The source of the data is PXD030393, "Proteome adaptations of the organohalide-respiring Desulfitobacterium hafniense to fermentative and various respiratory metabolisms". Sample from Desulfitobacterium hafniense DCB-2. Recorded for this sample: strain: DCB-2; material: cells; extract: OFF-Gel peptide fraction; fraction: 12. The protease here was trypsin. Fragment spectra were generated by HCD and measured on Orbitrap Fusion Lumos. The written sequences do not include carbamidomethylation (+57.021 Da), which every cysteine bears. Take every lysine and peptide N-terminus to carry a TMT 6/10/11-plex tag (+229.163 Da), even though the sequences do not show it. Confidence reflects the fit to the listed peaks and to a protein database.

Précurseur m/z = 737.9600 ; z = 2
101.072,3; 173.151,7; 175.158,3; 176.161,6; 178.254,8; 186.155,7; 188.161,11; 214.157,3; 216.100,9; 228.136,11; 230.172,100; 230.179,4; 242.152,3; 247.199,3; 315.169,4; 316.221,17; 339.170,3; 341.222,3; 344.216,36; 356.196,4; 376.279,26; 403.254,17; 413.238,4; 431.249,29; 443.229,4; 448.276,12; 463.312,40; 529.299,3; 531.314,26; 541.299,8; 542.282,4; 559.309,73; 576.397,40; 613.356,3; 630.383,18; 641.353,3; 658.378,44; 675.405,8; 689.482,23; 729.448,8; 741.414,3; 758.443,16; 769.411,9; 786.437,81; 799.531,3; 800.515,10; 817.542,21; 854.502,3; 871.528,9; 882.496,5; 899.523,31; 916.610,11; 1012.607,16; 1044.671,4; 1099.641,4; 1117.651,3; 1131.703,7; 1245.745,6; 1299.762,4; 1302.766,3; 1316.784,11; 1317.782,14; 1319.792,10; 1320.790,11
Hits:
1. NSQVQILSK 0.99
Precursor mass error: +9.1 ppm | Intensity explained: 84% | Cleavages seen: 8 of 8 | Protein's organism: Desulfitobacterium hafniense | Precursor neutral mass: 1473.905 Da | Order taken from the database: none
Peak identities: 230.172 is cleaved tag, 786.437 is b5, 559.309 is b3, 658.378 is b4, 576.397 is y3, 463.312 is y2, 344.216 is b1, 899.523 is b6, 431.249 is b2, 376.279 is y1, 531.314 is a3, 689.482 is y4, 817.542 is y5, 630.383 is a4, 403.254 is a2, 316.221 is a1, 758.443 is a5, 1012.607 is b7, 916.610 is y6, 228.136 is internal QV, 800.515 is y5-NH3, 216.100 is internal SQ, 769.411 is b5-NH3, 871.528 is a6, 541.299 is b3-H2O, 729.448 is precursor-NH3 2+, 1131.703 is y8, 882.496 is b6-NH3, 1044.671 is y7, 443.229 is internal SQVQ, 315.169 is internal SQV, 413.238 is b2-H2O, 1099.641 is b8, 542.282 is b3-NH3, 356.196 is internal QVQ, 341.222 is internal VQI, 641.353 is b4-NH3, 214.157 is internal QI-CO, 242.152 is internal QI, 799.531 is y5-H2O, 101.072 is imm Q